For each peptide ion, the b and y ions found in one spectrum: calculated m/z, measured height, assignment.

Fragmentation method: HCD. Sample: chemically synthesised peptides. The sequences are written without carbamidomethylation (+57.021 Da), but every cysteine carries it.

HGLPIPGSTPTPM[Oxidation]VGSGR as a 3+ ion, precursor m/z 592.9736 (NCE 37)
175.12 3 y1
195.09 38 b2
232.14 2 y2
308.17 70 b3
319.17 3 y3
360.18 66 y7^2
376.19 27 y4
405.22 22 b4
410.70 4 y8^2
459.23 7 y9^2
475.26 28 y5
518.31 100 b5
622.30 18 y6
630.31 2 y13^2
672.38 14 b7
719.35 51 y7
759.41 6 b8
820.40 12 y8
860.46 10 b9
917.45 38 y9

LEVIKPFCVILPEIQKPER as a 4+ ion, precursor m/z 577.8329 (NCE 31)
175.12 5 y1
243.13 88 b2
265.16 1 y4^2
329.19 2 y5^2
332.85 2 y8^3
342.20 12 b3
385.73 8 y6^2
401.21 17 y3
441.27 1 y11^3
450.25 2 y7^2
455.29 3 b4
494.27 2 b8^2
498.78 100 y8^2
529.31 11 y4
543.80 5 b9^2
555.32 36 y9^2
575.98 18 y14^3
611.86 17 y10^2
618.68 43 y15^3
656.38 18 y16^3
657.37 19 y5
661.40 8 y11^2
689.40 63 y17^3
732.41 24 y18^3
741.41 9 y12^2
770.45 8 y6
814.95 4 y13^2
863.47 61 y14^2
899.49 5 y7
927.52 9 y15^2
987.53 4 b8
996.55 73 y8
1086.60 9 b9
1109.63 12 y9
1199.69 4 b10
1222.72 4 y10

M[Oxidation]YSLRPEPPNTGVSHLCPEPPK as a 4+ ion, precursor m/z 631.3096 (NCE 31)
147.11 54 y1
171.11 10 y3^2
244.17 22 y2
311.11 25 b2
341.22 100 y3
447.21 20 b7^2
489.25 9 y8^2
495.74 9 b8^2
532.76 12 y9^2
543.94 28 y15^3
567.31 23 y5
599.30 12 b16^3
601.29 8 b10^2
610.81 26 y11^2
619.31 15 y17^3
661.33 11 y12^2
667.32 8 b5
709.03 19 y19^3
718.35 22 y13^2
727.34 23 y6
738.04 63 y20^3
764.38 14 b6
766.88 27 y14^2
792.40 38 y21^3
815.41 35 y15^2
840.43 21 y7
893.42 23 b7
928.45 11 y17^2
977.49 11 y8
1064.52 11 y9